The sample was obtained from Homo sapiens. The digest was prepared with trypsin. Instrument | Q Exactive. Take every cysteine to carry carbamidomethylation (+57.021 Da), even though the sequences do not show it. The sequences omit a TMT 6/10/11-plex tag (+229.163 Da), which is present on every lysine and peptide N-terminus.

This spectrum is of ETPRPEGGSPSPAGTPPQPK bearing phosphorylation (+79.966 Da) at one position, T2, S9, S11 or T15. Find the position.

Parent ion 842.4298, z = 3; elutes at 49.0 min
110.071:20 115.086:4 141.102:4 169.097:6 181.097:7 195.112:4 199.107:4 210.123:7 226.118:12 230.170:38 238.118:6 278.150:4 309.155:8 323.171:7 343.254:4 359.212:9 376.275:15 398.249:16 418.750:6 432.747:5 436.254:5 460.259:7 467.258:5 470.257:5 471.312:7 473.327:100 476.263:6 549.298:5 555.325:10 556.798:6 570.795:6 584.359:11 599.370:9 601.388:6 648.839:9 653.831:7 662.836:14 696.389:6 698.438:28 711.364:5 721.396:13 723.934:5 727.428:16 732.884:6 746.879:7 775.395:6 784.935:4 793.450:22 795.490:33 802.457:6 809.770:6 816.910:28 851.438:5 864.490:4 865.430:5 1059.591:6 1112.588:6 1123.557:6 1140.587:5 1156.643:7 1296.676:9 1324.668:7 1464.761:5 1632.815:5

T15 bears the modification, and the peptide is ETPRPEGGSPSPAGT[Phospho]PPQPK. b11++ at 662.836, b13++ at 746.879 and b11 at 1324.668 can be matched with the modification on T15, but not with it on S11. Looking at b11++ at 662.836, b13++ at 746.879 and b11 at 1324.668, the match is with T15, not with S9. What is seen for b2 at 460.259, b11++ at 662.836 and b11 at 1324.668 fits T15 and does not fit T2.

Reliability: 0.99
Ion assignments:
- 141.102: internal PA-CO
- 169.097: internal PA
- 181.097: internal TP-H2O
- 195.112: internal PP
- 199.107: internal TP
- 226.118: internal PQ
- 230.170: cleaved tag
- 323.171: internal PPQ
- 359.212: b1
- 376.275: y1
- 398.249: y5++
- 460.259: b2
- 470.257: b6++
- 473.327: y2
- 570.795: b9++
- 584.359: y3-NH3
- 601.388: y3
- 653.831: b11-H2O++
- 662.836: b11++
- 696.389: b4-NH3
- 698.438: y4
- 711.364: b12++
- 746.879: b13++
- 775.395: b14++
- 795.490: y5
- 809.770: precursor-H3PO4+++
- 816.910: b15-H3PO4++
- 865.430: b16-H3PO4++
- 1112.588: a9
- 1123.557: b9-NH3
- 1140.587: b9
- 1296.676: a11
- 1324.668: b11
- 1632.815: b15-H3PO4